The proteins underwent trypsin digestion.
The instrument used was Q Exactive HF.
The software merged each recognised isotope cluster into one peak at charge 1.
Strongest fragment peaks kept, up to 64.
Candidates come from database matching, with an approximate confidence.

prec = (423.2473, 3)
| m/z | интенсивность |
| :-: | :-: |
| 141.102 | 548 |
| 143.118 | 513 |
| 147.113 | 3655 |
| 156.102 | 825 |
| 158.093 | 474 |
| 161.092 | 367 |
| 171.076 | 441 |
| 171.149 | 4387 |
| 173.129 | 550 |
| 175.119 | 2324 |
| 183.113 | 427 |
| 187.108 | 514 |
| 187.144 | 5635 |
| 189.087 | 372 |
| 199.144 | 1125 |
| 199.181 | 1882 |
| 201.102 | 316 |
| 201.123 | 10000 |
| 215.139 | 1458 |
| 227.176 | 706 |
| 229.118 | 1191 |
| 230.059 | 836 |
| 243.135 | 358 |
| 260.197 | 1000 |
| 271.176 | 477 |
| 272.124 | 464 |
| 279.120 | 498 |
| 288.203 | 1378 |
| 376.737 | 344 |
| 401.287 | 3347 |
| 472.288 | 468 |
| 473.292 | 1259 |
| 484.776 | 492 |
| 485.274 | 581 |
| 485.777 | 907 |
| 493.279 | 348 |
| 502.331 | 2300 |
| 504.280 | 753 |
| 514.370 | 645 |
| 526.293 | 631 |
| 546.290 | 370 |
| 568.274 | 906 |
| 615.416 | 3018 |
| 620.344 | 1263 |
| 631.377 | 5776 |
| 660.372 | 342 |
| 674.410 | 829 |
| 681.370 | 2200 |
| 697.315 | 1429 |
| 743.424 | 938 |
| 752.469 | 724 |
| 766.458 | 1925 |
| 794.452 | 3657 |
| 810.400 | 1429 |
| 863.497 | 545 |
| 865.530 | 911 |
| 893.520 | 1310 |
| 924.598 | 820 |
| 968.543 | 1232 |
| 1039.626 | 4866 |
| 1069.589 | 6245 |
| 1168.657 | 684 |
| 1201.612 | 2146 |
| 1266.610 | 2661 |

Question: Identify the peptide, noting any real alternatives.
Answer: VVTSEHLELLK
How sure: 0.99
Could also be: none

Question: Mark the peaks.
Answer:
1069.589 y(9)
187.144 y(3) 2+
171.149 a(2)
147.113 y(1)
968.543 y(8)
199.144 b(2)
260.197 y(2)
752.469 y(6)
1168.657 y(10)
526.293 y(9)-H2O 2+
485.274 y(8) 2+ isotope
863.497 y(7)-H2O
484.776 y(8) 2+
493.279 int(HLEL)
376.737 y(6) 2+

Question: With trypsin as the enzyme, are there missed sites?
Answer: No, none.

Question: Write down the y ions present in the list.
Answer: y1, y2, y3, y6, y8, y9 and y10.